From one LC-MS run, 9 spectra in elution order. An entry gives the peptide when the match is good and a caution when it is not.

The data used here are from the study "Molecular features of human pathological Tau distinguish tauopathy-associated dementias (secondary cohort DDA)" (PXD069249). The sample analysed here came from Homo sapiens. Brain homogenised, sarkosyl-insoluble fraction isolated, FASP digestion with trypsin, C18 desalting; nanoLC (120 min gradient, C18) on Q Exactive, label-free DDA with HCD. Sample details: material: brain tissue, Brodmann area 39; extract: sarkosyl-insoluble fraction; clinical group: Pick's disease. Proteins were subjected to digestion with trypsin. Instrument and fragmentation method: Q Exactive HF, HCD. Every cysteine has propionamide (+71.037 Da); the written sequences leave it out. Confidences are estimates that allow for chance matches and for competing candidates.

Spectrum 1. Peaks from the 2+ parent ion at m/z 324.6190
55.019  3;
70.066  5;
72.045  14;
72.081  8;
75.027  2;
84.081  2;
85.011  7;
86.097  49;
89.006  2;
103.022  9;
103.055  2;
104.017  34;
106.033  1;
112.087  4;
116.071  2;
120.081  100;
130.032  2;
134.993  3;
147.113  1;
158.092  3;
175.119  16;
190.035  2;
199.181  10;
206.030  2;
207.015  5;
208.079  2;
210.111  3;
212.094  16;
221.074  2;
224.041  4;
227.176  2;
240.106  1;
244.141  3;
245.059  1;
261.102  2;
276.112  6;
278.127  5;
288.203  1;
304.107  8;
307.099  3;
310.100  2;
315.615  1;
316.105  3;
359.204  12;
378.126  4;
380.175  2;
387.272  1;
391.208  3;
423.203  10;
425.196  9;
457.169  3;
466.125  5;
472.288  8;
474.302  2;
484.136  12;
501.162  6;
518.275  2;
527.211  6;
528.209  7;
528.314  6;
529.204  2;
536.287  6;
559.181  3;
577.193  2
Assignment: unknown
Precursor neutral mass: 647.223 Da

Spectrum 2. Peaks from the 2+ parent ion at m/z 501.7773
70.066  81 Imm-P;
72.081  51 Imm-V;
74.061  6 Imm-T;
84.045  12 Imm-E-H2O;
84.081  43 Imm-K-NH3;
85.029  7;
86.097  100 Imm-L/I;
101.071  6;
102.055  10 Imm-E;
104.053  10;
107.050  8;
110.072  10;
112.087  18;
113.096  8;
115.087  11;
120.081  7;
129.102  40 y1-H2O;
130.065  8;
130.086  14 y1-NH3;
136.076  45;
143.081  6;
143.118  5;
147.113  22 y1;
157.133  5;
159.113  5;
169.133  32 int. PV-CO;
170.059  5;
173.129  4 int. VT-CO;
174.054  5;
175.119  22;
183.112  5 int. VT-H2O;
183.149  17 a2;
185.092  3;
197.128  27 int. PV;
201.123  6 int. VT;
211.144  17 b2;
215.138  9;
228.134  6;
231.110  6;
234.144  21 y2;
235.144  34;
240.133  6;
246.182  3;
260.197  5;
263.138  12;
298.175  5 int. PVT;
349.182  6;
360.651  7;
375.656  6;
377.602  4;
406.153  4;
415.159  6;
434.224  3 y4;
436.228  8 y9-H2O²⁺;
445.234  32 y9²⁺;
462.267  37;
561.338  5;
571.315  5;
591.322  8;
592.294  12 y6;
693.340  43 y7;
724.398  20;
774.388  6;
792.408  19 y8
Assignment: LPVTGTAESK [99%]
Modifications: none | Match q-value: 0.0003 | Protein: Ankyrin-2 (ANK2, Q01484) | Precursor neutral mass: 1001.540 Da

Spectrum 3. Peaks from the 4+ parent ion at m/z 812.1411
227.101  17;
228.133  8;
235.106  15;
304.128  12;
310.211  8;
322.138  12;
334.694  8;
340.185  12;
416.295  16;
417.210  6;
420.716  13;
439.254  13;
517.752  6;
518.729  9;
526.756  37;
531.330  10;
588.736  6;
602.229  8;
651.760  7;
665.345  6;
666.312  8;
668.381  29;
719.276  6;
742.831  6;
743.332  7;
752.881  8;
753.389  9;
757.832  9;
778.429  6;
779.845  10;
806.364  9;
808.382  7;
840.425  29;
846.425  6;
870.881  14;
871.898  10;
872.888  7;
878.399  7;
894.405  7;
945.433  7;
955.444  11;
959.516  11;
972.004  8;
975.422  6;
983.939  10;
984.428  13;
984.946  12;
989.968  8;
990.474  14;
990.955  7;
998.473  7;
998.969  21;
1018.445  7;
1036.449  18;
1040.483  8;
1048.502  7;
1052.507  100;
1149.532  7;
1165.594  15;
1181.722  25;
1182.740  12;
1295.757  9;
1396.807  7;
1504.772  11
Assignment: none found
Precursor neutral mass: 3244.535 Da

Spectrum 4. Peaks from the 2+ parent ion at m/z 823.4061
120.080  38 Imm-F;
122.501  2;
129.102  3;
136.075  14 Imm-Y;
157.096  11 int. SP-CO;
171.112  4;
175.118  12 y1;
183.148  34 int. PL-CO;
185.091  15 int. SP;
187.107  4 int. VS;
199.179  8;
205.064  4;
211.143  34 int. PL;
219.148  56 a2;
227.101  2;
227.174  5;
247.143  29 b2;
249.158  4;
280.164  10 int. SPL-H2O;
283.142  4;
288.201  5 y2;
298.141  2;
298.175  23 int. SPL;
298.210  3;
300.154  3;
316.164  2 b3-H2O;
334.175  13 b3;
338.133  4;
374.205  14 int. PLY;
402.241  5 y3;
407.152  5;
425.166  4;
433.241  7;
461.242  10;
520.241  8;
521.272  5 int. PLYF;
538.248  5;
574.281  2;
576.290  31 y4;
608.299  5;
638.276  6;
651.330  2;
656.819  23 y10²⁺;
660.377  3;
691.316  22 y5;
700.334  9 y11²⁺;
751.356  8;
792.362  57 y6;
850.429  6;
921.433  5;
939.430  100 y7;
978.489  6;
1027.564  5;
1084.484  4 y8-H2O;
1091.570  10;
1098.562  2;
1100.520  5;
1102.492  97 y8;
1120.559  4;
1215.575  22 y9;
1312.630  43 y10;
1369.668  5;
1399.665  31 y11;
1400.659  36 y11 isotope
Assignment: FVSPLYFTDCNLR [99%]
Modifications: only the fixed ones | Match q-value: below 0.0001 | Protein: Alpha-mannosidase 2C1 (MAN2C1, Q9NTJ4) | Precursor neutral mass: 1644.798 Da
Probably co-isolated: EPESILQVLSQM(ox)EK (2+, m/z 823.92): b2 227.101, y5 638.276, y7 850.429, y8 978.489, y9 1091.570

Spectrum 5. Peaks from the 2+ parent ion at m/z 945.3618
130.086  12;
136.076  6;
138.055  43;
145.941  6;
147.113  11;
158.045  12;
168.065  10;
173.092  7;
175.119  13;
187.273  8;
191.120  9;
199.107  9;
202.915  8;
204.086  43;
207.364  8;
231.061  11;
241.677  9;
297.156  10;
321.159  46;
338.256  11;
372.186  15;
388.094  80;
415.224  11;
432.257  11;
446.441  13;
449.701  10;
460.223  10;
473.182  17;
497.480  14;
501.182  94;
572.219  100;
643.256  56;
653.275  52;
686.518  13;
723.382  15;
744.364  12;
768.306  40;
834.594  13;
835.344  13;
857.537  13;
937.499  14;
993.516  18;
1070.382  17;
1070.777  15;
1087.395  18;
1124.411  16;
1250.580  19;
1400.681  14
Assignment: not identified
Precursor neutral mass: 1888.709 Da

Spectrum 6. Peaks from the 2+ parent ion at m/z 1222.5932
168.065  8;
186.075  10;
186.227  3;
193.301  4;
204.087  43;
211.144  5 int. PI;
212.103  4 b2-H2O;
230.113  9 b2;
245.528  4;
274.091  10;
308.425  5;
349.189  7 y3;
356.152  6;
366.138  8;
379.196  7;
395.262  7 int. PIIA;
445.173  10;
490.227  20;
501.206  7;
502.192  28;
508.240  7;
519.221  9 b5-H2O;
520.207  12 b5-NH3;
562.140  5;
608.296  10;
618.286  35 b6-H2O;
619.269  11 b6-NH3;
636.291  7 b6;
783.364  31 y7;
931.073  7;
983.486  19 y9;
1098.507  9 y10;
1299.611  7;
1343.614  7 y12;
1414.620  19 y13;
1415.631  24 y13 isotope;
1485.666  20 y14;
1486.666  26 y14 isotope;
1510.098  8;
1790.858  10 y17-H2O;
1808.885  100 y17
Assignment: QTYSGVPIIAANMDTVGTFEMAK [90%]
Modifications: none | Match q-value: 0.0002 | Protein: GMP reductase 2 (GMPR2, Q9P2T1) | Precursor neutral mass: 2443.172 Da

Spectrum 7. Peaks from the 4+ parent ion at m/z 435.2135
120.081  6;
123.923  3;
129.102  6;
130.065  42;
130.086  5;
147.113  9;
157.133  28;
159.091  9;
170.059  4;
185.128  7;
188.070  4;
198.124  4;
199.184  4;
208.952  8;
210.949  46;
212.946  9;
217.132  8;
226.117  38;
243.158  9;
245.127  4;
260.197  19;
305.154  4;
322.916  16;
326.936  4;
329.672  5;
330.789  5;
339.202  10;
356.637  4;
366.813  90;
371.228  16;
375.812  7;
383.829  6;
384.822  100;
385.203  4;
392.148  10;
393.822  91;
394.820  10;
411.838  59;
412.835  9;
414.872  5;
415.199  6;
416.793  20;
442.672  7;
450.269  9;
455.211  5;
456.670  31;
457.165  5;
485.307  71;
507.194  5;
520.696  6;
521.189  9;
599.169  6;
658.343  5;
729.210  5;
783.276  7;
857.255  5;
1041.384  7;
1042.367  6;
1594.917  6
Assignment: unknown
Precursor neutral mass: 1736.825 Da

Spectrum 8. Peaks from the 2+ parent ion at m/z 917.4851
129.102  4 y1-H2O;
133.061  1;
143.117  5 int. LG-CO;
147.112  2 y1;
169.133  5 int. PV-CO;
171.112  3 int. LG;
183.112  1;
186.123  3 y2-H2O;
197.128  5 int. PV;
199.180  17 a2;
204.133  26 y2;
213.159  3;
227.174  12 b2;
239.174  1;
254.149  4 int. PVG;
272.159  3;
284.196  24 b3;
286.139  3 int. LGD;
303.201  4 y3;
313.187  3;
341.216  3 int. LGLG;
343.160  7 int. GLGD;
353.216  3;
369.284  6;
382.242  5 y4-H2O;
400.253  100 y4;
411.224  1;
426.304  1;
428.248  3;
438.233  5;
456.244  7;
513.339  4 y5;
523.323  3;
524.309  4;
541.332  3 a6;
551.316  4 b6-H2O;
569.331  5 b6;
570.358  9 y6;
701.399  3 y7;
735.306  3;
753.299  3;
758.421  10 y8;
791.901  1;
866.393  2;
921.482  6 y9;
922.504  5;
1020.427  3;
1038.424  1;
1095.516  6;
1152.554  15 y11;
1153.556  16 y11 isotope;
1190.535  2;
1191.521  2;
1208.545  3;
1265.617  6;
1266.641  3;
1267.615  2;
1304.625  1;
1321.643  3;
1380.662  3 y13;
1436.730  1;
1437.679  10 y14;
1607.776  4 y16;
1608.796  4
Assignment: ILGLGDLGCYGMGIPVGK [99%]
Modifications: only the fixed ones | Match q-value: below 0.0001 | Protein: NADP-dependent malic enzyme, mitochondrial (ME3, Q16798) | Precursor neutral mass: 1832.956 Da

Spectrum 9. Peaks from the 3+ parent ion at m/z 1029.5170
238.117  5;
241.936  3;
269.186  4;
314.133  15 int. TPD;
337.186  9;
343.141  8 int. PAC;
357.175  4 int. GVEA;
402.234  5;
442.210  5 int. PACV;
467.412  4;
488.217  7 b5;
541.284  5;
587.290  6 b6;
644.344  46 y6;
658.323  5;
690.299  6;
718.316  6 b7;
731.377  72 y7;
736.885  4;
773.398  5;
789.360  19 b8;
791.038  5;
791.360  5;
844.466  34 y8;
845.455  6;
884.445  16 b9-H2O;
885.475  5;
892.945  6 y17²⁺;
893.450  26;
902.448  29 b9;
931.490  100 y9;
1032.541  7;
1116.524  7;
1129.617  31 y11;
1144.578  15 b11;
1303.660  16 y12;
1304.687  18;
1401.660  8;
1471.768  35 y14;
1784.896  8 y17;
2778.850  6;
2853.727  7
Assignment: MGVEAVMALLEGTPDTPACVVSLSGNQAVR [90%]
Modifications: only the fixed ones | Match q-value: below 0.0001 | Protein: ATP-dependent 6-phosphofructokinase, muscle type (PFKM, P08237) | Precursor neutral mass: 3085.529 Da